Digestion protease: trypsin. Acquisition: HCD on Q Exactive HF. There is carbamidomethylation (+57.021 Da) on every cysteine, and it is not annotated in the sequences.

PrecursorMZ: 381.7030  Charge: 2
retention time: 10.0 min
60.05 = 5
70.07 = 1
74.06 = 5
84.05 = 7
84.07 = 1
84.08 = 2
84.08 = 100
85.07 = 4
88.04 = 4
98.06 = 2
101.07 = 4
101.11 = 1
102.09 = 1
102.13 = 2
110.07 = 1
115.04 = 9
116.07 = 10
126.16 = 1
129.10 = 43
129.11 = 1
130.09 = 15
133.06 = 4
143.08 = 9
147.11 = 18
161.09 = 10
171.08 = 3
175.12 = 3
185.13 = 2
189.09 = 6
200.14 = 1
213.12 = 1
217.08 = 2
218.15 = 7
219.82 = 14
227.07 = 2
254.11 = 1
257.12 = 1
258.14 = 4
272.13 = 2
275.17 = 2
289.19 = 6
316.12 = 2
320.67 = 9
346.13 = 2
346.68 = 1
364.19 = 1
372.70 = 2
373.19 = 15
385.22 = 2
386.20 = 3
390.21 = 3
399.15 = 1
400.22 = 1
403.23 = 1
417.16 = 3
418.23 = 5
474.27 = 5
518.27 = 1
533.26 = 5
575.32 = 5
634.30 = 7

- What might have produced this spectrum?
  KTDEAAK
Confidence in the match: 0.99

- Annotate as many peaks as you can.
    74.06 Imm-T
  84.05 Imm-E-H2O
  84.08 Imm-K-NH3
  88.04 Imm-D
  101.11 a1+
  129.10 y1-H2O+
  130.09 y1-NH3+
  147.11 y1+
  200.14 y2-H2O+
  213.12 b2-NH3+
  218.15 y2+
  289.19 y3+
  316.12 int DEA
  346.13 int TDE
  372.70 prec-H2O++
  373.19 prec-NH3++
  400.22 y4-H2O+
  417.16 int TDEA
  418.23 y4+
  533.26 y5+
  634.30 y6+

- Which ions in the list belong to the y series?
  y1, y2, y3, y4, y5 and y6.

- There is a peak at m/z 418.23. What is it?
  m/z 418.23 represents y4+, namely the last 4 residues (EAAK), charge 1+.